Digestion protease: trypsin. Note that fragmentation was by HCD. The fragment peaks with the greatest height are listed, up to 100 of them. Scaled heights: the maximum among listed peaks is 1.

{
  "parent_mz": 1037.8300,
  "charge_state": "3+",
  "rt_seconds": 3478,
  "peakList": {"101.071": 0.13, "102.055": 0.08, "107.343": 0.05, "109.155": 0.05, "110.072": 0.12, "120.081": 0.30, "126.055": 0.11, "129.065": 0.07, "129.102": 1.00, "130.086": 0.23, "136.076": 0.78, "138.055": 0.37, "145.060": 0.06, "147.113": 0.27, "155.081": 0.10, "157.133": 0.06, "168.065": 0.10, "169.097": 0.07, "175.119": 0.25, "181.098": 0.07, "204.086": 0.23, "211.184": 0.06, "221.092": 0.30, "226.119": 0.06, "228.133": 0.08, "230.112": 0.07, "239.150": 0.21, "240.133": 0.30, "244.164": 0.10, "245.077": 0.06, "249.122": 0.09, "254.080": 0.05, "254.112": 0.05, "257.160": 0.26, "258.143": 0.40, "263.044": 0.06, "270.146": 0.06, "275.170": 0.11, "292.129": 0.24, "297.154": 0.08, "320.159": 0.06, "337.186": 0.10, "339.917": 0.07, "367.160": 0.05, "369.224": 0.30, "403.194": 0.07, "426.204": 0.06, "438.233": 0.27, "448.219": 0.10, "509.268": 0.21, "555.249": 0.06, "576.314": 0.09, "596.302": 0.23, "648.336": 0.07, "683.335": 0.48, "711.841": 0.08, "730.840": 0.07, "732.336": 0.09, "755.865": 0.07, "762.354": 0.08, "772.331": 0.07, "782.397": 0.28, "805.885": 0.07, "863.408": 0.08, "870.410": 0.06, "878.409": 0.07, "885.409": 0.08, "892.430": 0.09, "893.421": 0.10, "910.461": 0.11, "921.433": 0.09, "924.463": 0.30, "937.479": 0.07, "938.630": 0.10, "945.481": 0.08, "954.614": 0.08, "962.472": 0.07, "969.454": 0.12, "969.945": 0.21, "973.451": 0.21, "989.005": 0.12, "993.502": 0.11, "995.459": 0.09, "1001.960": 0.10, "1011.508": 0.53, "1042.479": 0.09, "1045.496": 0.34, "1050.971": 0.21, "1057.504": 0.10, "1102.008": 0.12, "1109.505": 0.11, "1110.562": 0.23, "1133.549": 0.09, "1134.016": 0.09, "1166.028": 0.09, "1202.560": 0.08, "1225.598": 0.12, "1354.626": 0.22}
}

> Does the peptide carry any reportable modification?
Yes. Reportable: oxidation on M8.

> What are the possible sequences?
YGVQKDRM(ox)DKNASTFEDVTQVSSAYQK (confidence 99%)

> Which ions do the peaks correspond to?
129.102 [y1-H2O] | 136.076 [imm. Y] | 1011.508 [y9] | 683.335 [y6] | 258.143 [y2-NH3] | 1045.496 [b9-CH4SO] | 221.092 [b2] | 120.081 [imm. F] | 782.397 [y7] | 438.233 [y3] | 147.113 [y1] | 257.160 [y2-H2O] | 292.129 [internal YQ] | 1110.562 [y10] | 596.302 [y5] | 130.086 [y1-NH3] | 1354.626 [y12] | 509.268 [y4] | 1050.971 [b18 2+] | 101.071 [imm. Q] | 1225.598 [y11] | 993.502 [y9-H2O] | 275.170 [y2] | 910.461 [y8] | 1109.505 [b9] | 893.421 [y8-NH3] | 448.219 [b4] | 249.122 [internal TF] | 1042.479 [b18-NH3 2+] | 576.314 [b5] | 1202.560 [y21-NH3 2+] | 711.841 [b12 2+] | 228.133 [internal VQ] | 102.055 [imm. E] | 230.112 [internal TQ] | 805.885 [b14 2+] | 245.077 [internal ED] | 870.410 [b15-H2O 2+] | 320.159 [b3] | 555.249 [b9 2+]

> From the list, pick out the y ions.
y1, y2, y3, y4, y5, y6, y7, y8, y9, y10, y11 and y12.

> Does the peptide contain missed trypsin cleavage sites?
The sequence shows 3: after K5, R7 and K10.

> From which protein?
Src substrate cortactin (CTTN, Q14247), residues 310 to 336.